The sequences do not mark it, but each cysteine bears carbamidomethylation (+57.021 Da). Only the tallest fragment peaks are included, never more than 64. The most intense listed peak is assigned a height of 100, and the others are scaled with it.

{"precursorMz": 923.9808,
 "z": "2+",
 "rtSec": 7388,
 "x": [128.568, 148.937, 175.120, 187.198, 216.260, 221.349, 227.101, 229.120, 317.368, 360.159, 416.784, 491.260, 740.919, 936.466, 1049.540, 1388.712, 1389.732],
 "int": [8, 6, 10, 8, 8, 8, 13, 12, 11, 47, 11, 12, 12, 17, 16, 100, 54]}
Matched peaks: 175.120: y1; 936.466: y8; 1049.540: y9; 1388.712: y12; 229.120: b2; 360.159: b3; 227.101: int PE
Sequence: IDMVPELLSSNLCSLR, strong
Mods: only the fixed ones
Formula: C78H135N21O26S2
Precursor mass error: +7.7 ppm
Intensity explained: 61%
Bond coverage: 6 of 15
Protein match: Exosome complex exonuclease RRP44 (Dis3, Q9CSH3)
Residues: 537-552
Taxon: Mus musculus
Residues the ladder does not order: I1-D2, P5-L7, S9-L15

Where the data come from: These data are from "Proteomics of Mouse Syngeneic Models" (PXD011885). The sample material stems from Mus musculus. Experimental condition: strain: F9; tumor type: teratocarcinoma; extract: membrane-enriched fraction. Proteins were subjected to digestion with trypsin. The mass spectrometer used was Q Exactive, with HCD as the fragmentation method.